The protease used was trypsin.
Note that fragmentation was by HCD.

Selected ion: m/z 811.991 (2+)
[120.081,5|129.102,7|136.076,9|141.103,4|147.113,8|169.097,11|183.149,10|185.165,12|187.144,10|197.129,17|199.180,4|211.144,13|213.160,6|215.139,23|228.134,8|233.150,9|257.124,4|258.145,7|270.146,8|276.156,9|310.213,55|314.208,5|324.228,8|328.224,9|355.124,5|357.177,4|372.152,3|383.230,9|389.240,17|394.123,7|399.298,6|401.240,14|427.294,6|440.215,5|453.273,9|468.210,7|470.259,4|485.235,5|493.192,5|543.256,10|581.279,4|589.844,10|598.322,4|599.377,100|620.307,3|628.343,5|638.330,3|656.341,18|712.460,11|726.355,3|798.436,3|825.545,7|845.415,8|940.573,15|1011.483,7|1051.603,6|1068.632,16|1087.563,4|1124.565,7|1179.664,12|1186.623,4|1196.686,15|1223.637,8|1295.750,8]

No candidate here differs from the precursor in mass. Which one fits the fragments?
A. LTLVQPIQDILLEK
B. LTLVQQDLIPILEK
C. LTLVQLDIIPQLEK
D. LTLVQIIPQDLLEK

Pick B, LTLVQQDLIPILEK.

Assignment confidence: 99%
Identified fragments: 147.11 -> y1 | 276.16 -> y2 | 389.24 -> y3 | 599.38 -> y5 | 712.46 -> y6 | 825.55 -> y7 | 940.57 -> y8 | 1068.63 -> y9 | 1196.69 -> y10 | 1295.75 -> y11 | 215.14 -> b2 | 328.22 -> b3 | 427.29 -> b4 | 798.44 -> b7 | 129.10 -> y1-H2O | 258.15 -> y2-H2O | 1051.60 -> y9-NH3 | 1179.66 -> y10-NH3 | 589.84 -> y10-H2O++ | 197.13 -> b2-H2O | 310.21 -> b3-H2O | 187.14 -> a2 | 399.30 -> a4 | 183.15 -> internal IP-CO | 185.17 -> internal LV-CO | 211.14 -> internal IP | 213.16 -> internal LV | 228.13 -> internal VQ | 257.12 -> internal QQ | 314.21 -> internal TLV | 324.23 -> internal LIP | 357.18 -> internal QDL | 372.15 -> internal QQD | 453.27 -> internal PILE | 470.26 -> internal QDLI | 485.24 -> internal QQDL